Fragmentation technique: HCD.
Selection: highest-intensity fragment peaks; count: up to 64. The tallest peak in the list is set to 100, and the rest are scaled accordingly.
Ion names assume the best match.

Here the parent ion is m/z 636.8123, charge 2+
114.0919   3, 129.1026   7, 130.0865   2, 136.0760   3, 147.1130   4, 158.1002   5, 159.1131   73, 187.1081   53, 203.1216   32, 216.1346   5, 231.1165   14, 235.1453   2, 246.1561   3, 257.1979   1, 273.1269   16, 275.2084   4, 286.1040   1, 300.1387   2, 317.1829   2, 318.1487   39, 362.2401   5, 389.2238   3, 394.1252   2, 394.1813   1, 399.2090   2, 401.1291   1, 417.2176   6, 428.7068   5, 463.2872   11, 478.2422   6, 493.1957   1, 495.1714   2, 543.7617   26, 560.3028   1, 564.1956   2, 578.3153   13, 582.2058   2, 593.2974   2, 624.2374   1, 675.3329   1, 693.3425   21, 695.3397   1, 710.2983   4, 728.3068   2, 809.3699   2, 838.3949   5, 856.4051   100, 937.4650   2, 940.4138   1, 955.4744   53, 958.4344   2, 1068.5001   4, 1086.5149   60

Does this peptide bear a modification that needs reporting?
No, there is none to report.

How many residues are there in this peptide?
Number of residues: 11.

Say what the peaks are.
y1 +K at 147.1130 | y2 +K at 275.2084 | y3 +S at 362.2401 | y4 +T at 463.2872 | y5 +D at 578.3153 | y6 +D at 693.3425 | y7 +Y at 856.4051 | y7++ at 428.7068 | y8 +V at 955.4744 | y8++ at 478.2422 | y9 +M at 1086.5149 | y9++ at 543.7617 | y10++ +V at 593.2974 | b2 +SV at 187.1081 | b3 +M at 318.1487 | b4 +V at 417.2176 | y1-H2O at 129.1026 | y1-NH3 at 130.0865 | y2-H2O at 257.1979 | y5-H2O at 560.3028 | y6-H2O at 675.3329 | y7-H2O at 838.3949 | y8-H2O at 937.4650 | y9-H2O at 1068.5001 | b3-H2O at 300.1387 | b4-H2O at 399.2090 | a2 at 159.1131 | a4 at 389.2238 | internal-VM-CO at 203.1216 | internal-SK at 216.1346 | internal-VM at 231.1165 | internal-TSK at 317.1829 | internal-YDD at 394.1252 | internal-MVY at 394.1813 | internal-VYDD at 493.1957 | internal-YDDT at 495.1714 | immonium Y at 136.0760

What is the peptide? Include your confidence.
SVMVYDDTSKK
Chance of being right: 99%

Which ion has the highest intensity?
At m/z 856.4051: y7, corresponding to the last 7 residues (YDDTSKK), charge 1+.

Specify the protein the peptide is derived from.
Ena/VASP-like protein (EVL, Q9UI08), residues 12 to 22.

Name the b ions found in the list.
b2, b3 and b4.

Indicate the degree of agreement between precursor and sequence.
By calculation the m/z is 636.8107, which means an error of +2.6 ppm.